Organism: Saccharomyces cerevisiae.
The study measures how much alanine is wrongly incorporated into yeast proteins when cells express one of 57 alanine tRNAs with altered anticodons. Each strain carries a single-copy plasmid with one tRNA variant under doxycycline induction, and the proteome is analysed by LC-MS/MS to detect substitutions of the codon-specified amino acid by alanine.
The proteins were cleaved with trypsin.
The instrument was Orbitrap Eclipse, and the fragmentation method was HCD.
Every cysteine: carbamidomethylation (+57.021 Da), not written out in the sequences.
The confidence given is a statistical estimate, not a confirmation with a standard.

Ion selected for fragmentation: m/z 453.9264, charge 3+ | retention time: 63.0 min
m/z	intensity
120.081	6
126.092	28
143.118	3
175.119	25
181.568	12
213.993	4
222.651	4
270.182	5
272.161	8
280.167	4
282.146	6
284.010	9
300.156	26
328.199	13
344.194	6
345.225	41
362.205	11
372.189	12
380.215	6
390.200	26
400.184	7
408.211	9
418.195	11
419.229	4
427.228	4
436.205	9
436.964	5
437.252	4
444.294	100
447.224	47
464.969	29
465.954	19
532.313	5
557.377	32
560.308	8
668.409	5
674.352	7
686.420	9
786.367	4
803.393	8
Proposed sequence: K[+42.0106]EFLNELVK[+42.0106]R, 90%
Modified residues: acetylation on K1 and acetylation on K9 | Calculated monoisotopic mass: 1358.7558 Da | Mass error: +1.2 ppm | Intensity explained: 74% | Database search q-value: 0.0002 | Source protein: ADP-ribosylation factor-binding protein GGA2 (GGA2, P38817) | Position in protein: 105-114 | Species: Saccharomyces cerevisiae | Neutral mass: 1358.757 Da
What each peak is: 120.081 is Imm-F, 126.092 is Imm-K(ac)-NH3, 143.118 is a1, 175.119 is y1, 222.651 is y3++, 270.182 is int. VK[+42.0106], 272.161 is a2, 282.146 is b2-H2O, 300.156 is b2, 328.199 is y2-NH3, 345.225 is y2, 372.189 is int. EFL-H2O, 390.200 is int. EFL, 419.229 is a3, 444.294 is y3, 447.224 is b3, 532.313 is a4, 557.377 is y4, 560.308 is b4, 668.409 is y5-H2O, 674.352 is b5, 686.420 is y5, 786.367 is b6-NH3, 803.393 is b6